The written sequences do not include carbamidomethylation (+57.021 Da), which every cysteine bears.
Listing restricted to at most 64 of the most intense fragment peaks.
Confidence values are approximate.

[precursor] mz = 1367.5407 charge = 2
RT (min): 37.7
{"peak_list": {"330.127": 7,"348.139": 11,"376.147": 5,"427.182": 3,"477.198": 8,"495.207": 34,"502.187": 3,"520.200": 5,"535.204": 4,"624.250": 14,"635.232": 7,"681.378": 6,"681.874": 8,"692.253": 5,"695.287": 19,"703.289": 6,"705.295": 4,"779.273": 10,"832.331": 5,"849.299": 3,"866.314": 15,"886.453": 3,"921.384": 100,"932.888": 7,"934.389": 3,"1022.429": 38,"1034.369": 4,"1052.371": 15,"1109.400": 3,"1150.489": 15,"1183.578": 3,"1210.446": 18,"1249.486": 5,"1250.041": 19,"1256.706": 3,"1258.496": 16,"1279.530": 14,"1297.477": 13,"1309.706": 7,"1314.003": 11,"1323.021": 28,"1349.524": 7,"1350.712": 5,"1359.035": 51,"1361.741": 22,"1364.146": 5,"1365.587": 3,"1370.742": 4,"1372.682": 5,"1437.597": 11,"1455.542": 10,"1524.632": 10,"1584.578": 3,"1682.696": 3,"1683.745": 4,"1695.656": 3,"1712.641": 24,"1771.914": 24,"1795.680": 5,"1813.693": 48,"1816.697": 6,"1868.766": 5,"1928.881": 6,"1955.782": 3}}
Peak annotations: 348.14 = y3, 495.21 = y4, 624.25 = y5, 695.29 = y6, 921.38 = y8, 1022.43 = y9, 1150.49 = y10, 1279.53 = y11, 1437.60 = y13, 1524.63 = y14, 1682.70 = y16, 1868.77 = y18, 1955.78 = y19, 376.15 = b5, 520.20 = b7, 635.23 = b8, 692.25 = b9, 779.27 = b10, 866.31 = b11, 1052.37 = b13, 1109.40 = b14, 1210.45 = b15, 1297.48 = b16, 1455.54 = b18, 1584.58 = b19, 1712.64 = b20, 1813.69 = b21, 330.13 = y3-H2O, 477.20 = y4-H2O, 502.19 = b7-H2O, 1034.37 = b13-H2O, 1795.68 = b21-H2O, 1359.04 = prec-NH3++, 427.18 = int. PEAE, 535.20 = int. EFEE, 703.29 = int. PEAEFE
Possible sequences:
1. GSGSSGSDGSSGEGTSGTEQTPEAEFEEA - almost certain, 99%
PTMs: none
Precursor mass error: +0.8 ppm
Matched intensity: 71%
Bond coverage: 18 of 28
Residues the ladder does not order: G1-S5, G6-S7, G12-E13, G17-T18, P22-E23, E27-A29

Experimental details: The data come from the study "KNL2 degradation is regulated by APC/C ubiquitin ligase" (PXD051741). Taxonomy: Arabidopsis thaliana. Experimental condition: extract: IgG bead affinity purification, in-gel tryptic digest. Cleavage enzyme: trypsin. The mass spectrometer used for acquisition was maXis.